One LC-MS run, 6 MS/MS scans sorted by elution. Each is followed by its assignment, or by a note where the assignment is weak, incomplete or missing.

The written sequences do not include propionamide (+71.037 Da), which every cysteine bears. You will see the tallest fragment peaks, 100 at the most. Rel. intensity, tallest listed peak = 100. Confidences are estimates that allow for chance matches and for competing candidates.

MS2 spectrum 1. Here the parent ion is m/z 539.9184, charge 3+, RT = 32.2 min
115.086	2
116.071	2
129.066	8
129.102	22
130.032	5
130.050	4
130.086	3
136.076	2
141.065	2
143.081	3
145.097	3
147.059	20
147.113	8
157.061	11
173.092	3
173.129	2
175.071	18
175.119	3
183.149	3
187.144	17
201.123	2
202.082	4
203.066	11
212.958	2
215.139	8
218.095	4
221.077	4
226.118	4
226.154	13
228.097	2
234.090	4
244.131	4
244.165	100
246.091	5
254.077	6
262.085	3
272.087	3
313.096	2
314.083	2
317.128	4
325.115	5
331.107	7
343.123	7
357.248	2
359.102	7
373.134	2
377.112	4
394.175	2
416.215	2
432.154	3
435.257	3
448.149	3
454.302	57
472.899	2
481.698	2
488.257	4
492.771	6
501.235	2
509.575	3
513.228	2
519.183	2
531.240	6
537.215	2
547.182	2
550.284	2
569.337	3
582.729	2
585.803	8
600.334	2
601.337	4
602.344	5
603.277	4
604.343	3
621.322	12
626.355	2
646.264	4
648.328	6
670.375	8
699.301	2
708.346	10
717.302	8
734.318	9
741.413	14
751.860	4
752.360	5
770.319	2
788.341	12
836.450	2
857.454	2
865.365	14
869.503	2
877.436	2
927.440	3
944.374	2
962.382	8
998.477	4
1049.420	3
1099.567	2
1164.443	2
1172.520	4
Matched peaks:
m/z 244.165: y2
m/z 454.302: y4
m/z 129.102: y1-H2O
m/z 175.071: a2
m/z 741.413: y7
m/z 226.154: y2-H2O
m/z 621.322: y12++
m/z 203.066: b2
m/z 708.346: y13++
m/z 670.375: y6
m/z 585.803: y11++
m/z 147.113: y1
m/z 359.102: b3-H2O
m/z 492.771: y9++
m/z 246.091: internal-CA
m/z 752.360: y14++ 13C
m/z 218.095: internal-CA-CO
m/z 234.090: internal-SC-CO
m/z 317.128: internal-CAA
m/z 751.860: y14++
m/z 244.131: internal-DK
m/z 377.112: b3
m/z 1049.420: b10
m/z 435.257: y8++
m/z 173.092: internal-AT
m/z 262.085: internal-SC
m/z 145.097: internal-AT-CO
m/z 432.154: internal-CAAD
m/z 130.086: y1-NH3
m/z 448.149: b4
m/z 143.081: internal-AA
m/z 373.134: internal-AADD
m/z 869.503: y8
m/z 115.086: internal-AA-CO
m/z 416.215: internal-DKAT
m/z 357.248: y3
m/z 550.284: y10++
m/z 582.729: b11++
m/z 1164.443: b11
m/z 1099.567: y10
m/z 519.183: b5
Sequence: N(+0.98)SCAADDKATDPLPK [almost certain]
PTMs: deamidation on N1
Protein match: Glycine amidinotransferase, mitochondrial (GATM, Q2HJ74)
Order taken from the database: none

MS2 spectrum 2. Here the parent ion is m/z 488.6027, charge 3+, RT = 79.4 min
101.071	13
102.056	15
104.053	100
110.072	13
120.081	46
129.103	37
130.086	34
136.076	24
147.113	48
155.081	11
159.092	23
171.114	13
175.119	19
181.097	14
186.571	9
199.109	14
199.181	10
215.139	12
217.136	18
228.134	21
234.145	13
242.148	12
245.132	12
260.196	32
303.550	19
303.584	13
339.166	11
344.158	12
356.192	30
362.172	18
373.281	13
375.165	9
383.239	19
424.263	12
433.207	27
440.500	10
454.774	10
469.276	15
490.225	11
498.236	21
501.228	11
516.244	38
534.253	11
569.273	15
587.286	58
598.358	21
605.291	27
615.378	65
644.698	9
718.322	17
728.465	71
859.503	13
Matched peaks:
m/z 104.053: imm(M)
m/z 728.465: y6
m/z 615.378: y5
m/z 587.286: b6-H2O
m/z 147.113: y1
m/z 516.244: b5-H2O
m/z 129.103: y1-H2O
m/z 130.086: y1-NH3
m/z 260.196: y2
m/z 356.192: internal-LQN
m/z 433.207: b4
m/z 605.291: b6
m/z 136.076: imm(Y)
m/z 228.134: internal-NL
m/z 598.358: y5-NH3
m/z 362.172: b3
m/z 217.136: internal-ML-CO
m/z 718.322: b7-H2O
m/z 469.276: internal-LQNL
m/z 199.109: b2
m/z 181.097: b2-H2O
m/z 171.114: a2
m/z 859.503: y7
m/z 101.071: imm(Q)
m/z 373.281: y3
m/z 344.158: b3-H2O
m/z 242.148: internal-LQ
m/z 245.132: internal-ML
m/z 534.253: b5
Sequence: PTYATAMLQNLLK [almost certain]
PTMs: none
Protein match: Unconventional myosin-VI (MYO6, E1BPK6)
Order taken from the database: P1-T2, Q9-N10

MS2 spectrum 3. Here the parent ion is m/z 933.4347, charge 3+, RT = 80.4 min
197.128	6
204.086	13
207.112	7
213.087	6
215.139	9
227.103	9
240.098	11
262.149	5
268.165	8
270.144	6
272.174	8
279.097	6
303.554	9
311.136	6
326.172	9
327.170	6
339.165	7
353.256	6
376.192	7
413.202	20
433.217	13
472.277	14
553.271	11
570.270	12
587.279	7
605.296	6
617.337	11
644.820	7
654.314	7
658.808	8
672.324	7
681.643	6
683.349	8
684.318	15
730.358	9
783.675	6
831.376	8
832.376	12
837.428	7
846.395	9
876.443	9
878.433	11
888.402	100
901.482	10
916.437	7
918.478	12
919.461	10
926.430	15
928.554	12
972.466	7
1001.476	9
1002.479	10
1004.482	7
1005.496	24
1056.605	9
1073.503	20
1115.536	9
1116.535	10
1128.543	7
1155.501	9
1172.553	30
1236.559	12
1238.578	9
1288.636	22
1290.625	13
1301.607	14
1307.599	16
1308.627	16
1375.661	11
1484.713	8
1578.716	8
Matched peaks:
m/z 888.402: y7
m/z 1172.553: y10
m/z 1073.503: b9
m/z 1307.599: b11
m/z 684.318: y5
m/z 926.430: b8
m/z 1301.607: y11
m/z 433.217: b4
m/z 570.270: b5
m/z 1236.559: b10
m/z 832.376: b15-H2O++
m/z 553.271: y4
m/z 1002.479: y8 13C
m/z 1116.535: y9 13C
m/z 1115.536: y9
m/z 1001.476: y8
m/z 683.349: b6
m/z 831.376: y6
m/z 654.314: b11++
Sequence: FGDIHINEFYASTEGNIGFMNYTR with an M+2 precursor [almost certain]
PTMs: none
Protein match: long-chain-fatty-acid--CoA ligase (SLC27A2, F1MQP2)
Order taken from the database: F1-I4, N7-E8, S12-T13, N21-R24

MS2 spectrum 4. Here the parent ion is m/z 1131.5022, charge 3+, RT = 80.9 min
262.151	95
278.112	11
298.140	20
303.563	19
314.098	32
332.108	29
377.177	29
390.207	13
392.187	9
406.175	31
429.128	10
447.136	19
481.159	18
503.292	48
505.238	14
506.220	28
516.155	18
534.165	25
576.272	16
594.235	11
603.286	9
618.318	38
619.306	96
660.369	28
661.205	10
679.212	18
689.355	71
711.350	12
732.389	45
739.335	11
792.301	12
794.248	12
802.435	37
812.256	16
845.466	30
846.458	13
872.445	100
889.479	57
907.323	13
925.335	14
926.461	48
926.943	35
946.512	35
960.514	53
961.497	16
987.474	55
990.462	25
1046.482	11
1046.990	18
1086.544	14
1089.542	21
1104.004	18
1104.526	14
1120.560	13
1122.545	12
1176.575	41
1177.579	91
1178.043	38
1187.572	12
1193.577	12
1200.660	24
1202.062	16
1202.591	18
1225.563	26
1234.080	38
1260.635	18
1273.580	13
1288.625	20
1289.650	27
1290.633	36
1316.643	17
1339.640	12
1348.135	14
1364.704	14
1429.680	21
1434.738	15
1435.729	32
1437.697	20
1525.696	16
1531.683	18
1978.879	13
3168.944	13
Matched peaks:
m/z 619.306: y5
m/z 262.151: y2
m/z 1177.579: y10
m/z 732.389: y6
m/z 1234.080: y21++
m/z 1290.633: y22++
m/z 946.512: y8
m/z 314.098: b3-H2O
m/z 845.466: y7
m/z 332.108: b3
m/z 377.177: y3
m/z 506.220: y4
m/z 1225.563: y21-NH3++
m/z 534.165: b5
m/z 1429.680: y24++
m/z 447.136: b4
m/z 1046.990: y18++ 13C
m/z 481.159: internal-DSYD
m/z 516.155: b5-H2O
m/z 1104.004: y19++
m/z 679.212: b6-H2O
m/z 812.256: b7
m/z 1525.696: y13
m/z 1348.135: y23++
m/z 925.335: b8
m/z 907.323: b8-H2O
m/z 1978.879: y17
m/z 1120.560: y9
m/z 794.248: b7-H2O
m/z 1339.640: y23-NH3++
m/z 1046.482: y18++
m/z 429.128: b4-H2O
Sequence: DSEDSYDIIFDLHNTTSNM(+15.99)GCTLILEDSR with an M+1 precursor [almost certain]
PTMs: oxidation on M19
Protein match: Aspartoacylase (ASPA, P46446)
Order taken from the database: D1-E3, I9-F10, H13-T16, S17-M19, S28-R29

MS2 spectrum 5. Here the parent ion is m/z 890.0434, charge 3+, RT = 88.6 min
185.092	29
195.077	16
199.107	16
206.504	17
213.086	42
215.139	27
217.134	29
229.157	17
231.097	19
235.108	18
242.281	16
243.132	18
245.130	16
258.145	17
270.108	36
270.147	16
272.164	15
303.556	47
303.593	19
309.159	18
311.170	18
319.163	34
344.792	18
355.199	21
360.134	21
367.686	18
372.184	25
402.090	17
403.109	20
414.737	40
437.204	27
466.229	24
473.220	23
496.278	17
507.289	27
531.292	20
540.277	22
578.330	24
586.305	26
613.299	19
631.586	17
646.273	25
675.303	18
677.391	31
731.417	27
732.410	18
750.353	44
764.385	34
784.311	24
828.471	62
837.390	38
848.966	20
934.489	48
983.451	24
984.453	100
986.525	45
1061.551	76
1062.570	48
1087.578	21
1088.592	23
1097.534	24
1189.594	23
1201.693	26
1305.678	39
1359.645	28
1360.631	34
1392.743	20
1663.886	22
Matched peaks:
m/z 984.453: y8
m/z 750.353: y6
m/z 213.086: b2-NH3
m/z 837.390: y7
m/z 270.108: b3-NH3
m/z 319.163: y3
m/z 1359.645: y11
m/z 784.311: b8-H2O
m/z 466.229: y4
m/z 1097.534: y9
m/z 540.277: y9-H2O++
m/z 403.109: internal-GDDD
m/z 613.299: y5
Sequence: QTGDDDAVDDFEDFIFSHFFGDK with an M+1 precursor [highly likely] / Q(+0.98)TGDDDAVDDFEDFIFSHFFGDK [less likely]
The extra dalton could be deamidation or an isotope peak.
PTMs: none
Protein match: Pre-B-cell leukemia transcription factor-interacting protein 1 (PBXIP1, A6QLY7)
Order taken from the database: Q1-E12, D13-F14, G21-K23

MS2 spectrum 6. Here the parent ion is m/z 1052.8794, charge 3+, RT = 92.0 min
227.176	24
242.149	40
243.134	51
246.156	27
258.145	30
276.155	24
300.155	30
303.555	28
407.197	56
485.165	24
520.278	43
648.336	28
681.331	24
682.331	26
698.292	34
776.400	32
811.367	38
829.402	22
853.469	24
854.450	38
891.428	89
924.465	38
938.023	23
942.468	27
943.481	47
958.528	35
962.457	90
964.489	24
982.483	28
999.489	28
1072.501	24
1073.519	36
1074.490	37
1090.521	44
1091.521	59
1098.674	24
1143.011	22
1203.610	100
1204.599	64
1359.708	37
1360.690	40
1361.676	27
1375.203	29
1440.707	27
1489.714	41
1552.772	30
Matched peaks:
m/z 1203.610: y10
m/z 962.457: y8
m/z 891.428: y7
m/z 1091.521: y9 13C
m/z 407.197: y3
m/z 243.134: b2
m/z 1090.521: y9
m/z 520.278: y4
m/z 242.149: internal-LQ
m/z 811.367: b8-H2O
m/z 924.465: b9-H2O
m/z 1359.708: y12
m/z 698.292: b7-H2O
m/z 776.400: y6
m/z 258.145: y2-H2O
m/z 300.155: b3
m/z 1375.203: y25-H2O++
m/z 648.336: y5
m/z 999.489: b10
m/z 942.468: b9
m/z 964.489: y17-NH3++
m/z 276.155: y2
m/z 227.176: internal-IL
m/z 1072.501: y9-H2O
m/z 829.402: b8
Sequence: ELGSVDDILGPLTEILEGVLQADQQLMEK with an M+3 precursor [more likely than not] / ELGSVDDILGPLTEILEGVLQ(+0.98)ADQQLMEK with an M+2 precursor [less likely]
The extra dalton could be deamidation or an isotope peak.
Protein match: Nucleoporin NUP188 (NUP188, A0AAA9RVU1)

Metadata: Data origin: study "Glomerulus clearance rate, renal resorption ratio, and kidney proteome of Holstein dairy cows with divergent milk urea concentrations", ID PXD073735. Derived from Bos taurus. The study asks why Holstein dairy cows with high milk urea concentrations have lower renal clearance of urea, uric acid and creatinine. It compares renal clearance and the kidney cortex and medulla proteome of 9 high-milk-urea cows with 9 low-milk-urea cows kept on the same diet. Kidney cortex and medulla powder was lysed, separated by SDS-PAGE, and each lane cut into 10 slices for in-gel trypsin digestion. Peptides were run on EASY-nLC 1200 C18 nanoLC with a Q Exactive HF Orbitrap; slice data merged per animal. Sample conditions: strain: German Holstein; material: kidney cortex and medulla; medium: total mixed ration, 15% crude protein. Proteins were proteolysed with trypsin. Spectra from Q Exactive HF.